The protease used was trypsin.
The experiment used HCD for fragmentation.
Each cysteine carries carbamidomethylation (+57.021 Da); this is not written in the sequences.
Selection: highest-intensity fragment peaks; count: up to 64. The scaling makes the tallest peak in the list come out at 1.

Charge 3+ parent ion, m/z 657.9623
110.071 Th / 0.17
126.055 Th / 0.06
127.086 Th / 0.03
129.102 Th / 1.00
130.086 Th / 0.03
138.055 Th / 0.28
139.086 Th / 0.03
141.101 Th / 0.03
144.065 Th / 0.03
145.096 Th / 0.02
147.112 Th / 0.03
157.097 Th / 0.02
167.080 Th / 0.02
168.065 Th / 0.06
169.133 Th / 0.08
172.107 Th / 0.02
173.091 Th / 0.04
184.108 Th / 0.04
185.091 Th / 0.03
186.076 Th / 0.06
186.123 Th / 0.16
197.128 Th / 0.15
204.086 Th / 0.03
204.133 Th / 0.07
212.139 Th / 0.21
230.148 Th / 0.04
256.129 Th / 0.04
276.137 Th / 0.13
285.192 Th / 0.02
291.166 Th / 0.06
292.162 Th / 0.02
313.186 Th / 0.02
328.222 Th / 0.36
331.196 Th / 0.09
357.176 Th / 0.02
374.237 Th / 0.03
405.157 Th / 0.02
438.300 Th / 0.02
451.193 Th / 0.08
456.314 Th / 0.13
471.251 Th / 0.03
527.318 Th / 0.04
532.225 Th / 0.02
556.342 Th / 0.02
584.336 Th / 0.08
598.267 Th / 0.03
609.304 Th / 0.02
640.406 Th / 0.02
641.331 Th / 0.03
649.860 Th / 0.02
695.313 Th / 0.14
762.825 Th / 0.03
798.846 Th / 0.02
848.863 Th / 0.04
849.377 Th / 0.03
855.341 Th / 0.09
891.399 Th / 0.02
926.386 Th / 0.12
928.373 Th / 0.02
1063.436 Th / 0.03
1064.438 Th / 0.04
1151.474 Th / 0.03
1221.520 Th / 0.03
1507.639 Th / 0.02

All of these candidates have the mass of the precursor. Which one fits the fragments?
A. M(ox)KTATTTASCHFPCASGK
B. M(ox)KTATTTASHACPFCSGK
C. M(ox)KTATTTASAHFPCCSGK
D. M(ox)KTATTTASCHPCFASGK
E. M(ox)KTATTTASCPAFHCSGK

B = M(ox)KTATTTASHACPFCSGK. Matched b and y fragment ions: 9 for A, 14 for B, 11 for C, 9 for D and 10 for E.

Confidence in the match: very strong
Marked peaks:
imm H 110.071
y1-H2O 129.102
y1-NH3 130.086
y1 147.112
y2-H2O 186.123
y2 204.133
b2-CH4SO 212.139
b2 276.137
y3 291.166
b3-CH4SO 313.186
CPF internal 405.157
y4 451.193
y9^2+ 532.225
y5 598.267
y6 695.313
y14^2+ 762.825
y16^2+ 848.863
y7 855.341
y8 926.386
y9 1063.436
y9 M+1 1064.438
y11 1221.520
y14-NH3 1507.639